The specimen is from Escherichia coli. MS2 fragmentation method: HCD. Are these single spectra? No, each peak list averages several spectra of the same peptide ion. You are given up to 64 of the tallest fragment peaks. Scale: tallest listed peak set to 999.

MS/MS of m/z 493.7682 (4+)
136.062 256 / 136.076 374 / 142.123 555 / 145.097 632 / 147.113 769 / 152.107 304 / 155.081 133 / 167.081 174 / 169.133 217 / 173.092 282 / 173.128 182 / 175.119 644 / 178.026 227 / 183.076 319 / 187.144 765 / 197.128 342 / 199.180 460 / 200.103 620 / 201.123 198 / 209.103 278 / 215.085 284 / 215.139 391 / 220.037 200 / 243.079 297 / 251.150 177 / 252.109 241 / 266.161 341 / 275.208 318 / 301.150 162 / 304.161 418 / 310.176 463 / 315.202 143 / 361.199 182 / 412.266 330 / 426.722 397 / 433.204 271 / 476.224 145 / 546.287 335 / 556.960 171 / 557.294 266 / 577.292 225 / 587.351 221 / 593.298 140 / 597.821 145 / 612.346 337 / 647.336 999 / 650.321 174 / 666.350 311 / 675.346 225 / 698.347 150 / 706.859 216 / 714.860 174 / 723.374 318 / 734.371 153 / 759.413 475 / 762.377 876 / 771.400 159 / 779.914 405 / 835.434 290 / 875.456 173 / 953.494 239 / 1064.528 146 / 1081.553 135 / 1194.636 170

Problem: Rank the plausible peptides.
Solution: LTAQINHLQGHFAEHKK, 99%

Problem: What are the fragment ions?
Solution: 147.11 (y1) | 275.21 (y2) | 412.27 (y3) | 612.35 (y5) | 759.41 (y6) | 953.49 (y8) | 1081.55 (y9) | 1194.64 (y10) | 597.82 (y10²⁺) | 666.35 (y11²⁺) | 723.37 (y12²⁺) | 779.91 (y13²⁺) | 215.14 (b2) | 1064.53 (y9-NH3) | 714.86 (y12-NH3²⁺) | 771.40 (y13-NH3²⁺) | 835.43 (y14-NH3²⁺) | 197.13 (b2-H2O) | 187.14 (a2) | 301.15 (int(TAQ))

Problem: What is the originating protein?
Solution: Small ribosomal subunit protein uS15 (rpsO, P0ADZ4), residues 32 to 48.

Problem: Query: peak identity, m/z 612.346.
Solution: For m/z 612.346, the assignment is y5: the last 5 residues (AEHKK), charge 1+.

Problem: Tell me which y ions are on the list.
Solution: y1, y2, y3, y5, y6, y8, y9, y10, y11, y12 and y13.

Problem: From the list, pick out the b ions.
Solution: b2.